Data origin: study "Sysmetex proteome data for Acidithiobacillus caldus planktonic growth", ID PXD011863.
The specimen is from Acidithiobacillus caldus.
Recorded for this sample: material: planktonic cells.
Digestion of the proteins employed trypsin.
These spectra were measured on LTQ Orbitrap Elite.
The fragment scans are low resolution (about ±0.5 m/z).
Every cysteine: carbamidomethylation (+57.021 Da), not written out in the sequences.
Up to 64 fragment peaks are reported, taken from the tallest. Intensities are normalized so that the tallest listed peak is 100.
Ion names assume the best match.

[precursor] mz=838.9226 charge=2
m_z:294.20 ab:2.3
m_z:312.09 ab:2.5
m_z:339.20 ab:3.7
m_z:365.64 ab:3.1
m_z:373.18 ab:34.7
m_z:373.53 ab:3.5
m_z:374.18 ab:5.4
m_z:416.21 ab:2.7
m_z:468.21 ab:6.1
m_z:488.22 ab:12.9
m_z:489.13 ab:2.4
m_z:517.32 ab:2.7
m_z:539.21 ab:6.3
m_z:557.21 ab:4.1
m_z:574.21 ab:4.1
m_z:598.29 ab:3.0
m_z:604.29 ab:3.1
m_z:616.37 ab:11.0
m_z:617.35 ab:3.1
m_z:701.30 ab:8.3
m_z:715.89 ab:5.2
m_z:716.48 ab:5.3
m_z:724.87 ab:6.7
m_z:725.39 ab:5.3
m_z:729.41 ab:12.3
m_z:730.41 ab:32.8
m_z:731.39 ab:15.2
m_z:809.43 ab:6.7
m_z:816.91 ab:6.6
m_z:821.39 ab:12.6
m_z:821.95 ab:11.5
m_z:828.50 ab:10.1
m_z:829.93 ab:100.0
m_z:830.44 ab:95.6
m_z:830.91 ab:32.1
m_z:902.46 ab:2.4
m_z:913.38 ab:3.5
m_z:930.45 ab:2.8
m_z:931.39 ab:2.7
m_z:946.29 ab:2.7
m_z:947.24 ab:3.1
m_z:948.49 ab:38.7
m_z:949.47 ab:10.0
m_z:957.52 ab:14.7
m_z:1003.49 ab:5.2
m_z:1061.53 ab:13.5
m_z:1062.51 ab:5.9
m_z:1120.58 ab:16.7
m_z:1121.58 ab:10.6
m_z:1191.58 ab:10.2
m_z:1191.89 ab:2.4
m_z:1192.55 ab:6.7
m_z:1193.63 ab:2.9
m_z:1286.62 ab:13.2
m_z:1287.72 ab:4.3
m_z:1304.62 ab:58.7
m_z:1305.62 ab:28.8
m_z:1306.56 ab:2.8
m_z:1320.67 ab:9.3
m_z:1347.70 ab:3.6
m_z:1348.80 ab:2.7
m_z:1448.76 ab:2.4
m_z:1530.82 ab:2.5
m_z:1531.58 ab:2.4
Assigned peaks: {"y3": 373.18, "y4": 488.22, "y5": 616.37, "y6": 729.41, "y7": 828.50, "y8": 957.52, "y9": 1120.58, "y10": 1191.58, "y11": 1320.67, "y12": 1448.76, "y12++": 724.87, "b5": 557.21, "b8": 948.49, "b9": 1061.53, "b11": 1304.62, "b12++": 701.30, "y5-H2O": 598.29, "y12-H2O++": 715.89, "b3-H2O": 339.20, "b4-H2O": 468.21, "b5-H2O": 539.21, "b8-H2O": 930.45, "b11-H2O": 1286.62, "a7": 821.39, "p-H2O++": 829.93, "y4 iso1": 489.13, "y5 iso1": 617.35, "b8 iso1": 949.47, "b9 iso1": 1062.51, "y9 iso1": 1121.58, "b11 iso1": 1305.62}
What it could be: {"EVQEAYEVLKDPEK": 0.99}
Elemental formula: C74H117N17O27
Theoretical neutral mass: 1675.8305 Da
Precursor mass error: +0.1 ppm
Source protein: Cytochrome C biogenesis protein (BAE27_14850, A0A1E7YIX7)
Protein's organism: Acidithiobacillus caldus
Neutral mass: 1675.831 Da